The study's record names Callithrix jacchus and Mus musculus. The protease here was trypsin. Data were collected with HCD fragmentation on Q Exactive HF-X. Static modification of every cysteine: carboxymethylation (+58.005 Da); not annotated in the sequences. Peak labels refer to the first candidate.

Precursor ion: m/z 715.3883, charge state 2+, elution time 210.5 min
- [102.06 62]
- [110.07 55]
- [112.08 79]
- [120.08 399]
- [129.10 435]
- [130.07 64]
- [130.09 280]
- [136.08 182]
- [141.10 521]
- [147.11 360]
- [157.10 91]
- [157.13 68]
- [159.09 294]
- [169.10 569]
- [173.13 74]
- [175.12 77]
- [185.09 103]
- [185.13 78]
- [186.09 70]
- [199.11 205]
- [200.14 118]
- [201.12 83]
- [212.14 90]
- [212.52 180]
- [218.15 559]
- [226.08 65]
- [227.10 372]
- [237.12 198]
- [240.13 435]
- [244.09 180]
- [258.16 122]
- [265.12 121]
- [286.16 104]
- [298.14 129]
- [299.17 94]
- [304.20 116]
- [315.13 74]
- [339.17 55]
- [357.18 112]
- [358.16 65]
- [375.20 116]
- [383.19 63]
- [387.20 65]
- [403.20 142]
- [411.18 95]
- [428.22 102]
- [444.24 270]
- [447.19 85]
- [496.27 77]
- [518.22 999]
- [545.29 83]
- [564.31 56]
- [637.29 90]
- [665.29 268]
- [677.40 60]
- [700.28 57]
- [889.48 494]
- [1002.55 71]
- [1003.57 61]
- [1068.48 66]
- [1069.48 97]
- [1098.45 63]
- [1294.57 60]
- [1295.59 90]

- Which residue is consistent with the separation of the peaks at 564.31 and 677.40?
  A difference of 113.09 is observed; it matches leucine or isoleucine (L/I), residue mass 113.08.

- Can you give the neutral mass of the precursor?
  Computed: 1428.762 Da. Method: (m/z − 1.00728) × 2.

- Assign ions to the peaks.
  imm. E 102.06 | imm. F 120.08 | y1-H2O 129.10 | y1-NH3 130.09 | y1 147.11 | a2 157.13 | b2 185.13 | y2-H2O 200.14 | y2-NH3 201.12 | y2 218.15 | b3 299.17 | internal-ANE 315.13 | internal-NEL-H2O 339.17 | internal-NEL 357.18 | b4-NH3 411.18 | b4 428.22 | y5 564.31 | y6 677.40 | y8 889.48 | y9 1002.55

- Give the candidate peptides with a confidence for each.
  LANELPDLFQAAK (almost certain, 99%)

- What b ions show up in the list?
  b2, b3 and b4.

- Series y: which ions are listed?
  y1, y2, y5, y6, y8 and y9.

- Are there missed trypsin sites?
  Count: 0.